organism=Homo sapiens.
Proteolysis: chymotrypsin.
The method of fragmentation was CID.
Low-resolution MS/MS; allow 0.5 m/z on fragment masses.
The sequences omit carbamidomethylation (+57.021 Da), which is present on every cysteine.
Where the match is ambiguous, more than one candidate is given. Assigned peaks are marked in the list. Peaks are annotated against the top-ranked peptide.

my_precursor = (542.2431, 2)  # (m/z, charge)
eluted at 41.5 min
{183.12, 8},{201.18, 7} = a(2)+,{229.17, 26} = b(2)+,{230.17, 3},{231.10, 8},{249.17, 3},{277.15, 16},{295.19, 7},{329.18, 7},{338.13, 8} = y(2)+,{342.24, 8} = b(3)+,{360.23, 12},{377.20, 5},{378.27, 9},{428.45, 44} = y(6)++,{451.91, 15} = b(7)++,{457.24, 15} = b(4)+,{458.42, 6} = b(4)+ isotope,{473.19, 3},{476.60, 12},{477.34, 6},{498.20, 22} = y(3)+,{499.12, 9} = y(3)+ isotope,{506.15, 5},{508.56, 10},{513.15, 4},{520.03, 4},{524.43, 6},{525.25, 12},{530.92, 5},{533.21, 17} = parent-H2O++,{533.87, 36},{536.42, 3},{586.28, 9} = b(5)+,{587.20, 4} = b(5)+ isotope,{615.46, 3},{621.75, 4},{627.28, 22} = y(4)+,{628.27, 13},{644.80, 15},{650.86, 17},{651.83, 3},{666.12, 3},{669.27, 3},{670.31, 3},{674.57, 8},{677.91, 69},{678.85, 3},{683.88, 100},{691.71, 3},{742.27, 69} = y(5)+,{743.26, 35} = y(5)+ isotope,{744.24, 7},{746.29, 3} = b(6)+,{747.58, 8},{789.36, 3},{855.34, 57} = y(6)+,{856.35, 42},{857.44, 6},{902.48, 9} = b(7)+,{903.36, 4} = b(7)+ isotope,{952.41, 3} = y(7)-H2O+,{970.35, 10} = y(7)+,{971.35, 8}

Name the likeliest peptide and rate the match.
1. LDIDECRY	99%

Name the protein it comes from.
Fibulin-5 (FBLN5, Q9UBX5), residues 167 to 174.

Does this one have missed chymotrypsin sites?
Cleavage did not occur after L1; the total is 1.

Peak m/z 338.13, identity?
Identity of m/z 338.13: y(2)+ - the last 2 residues (RY), charge 1+.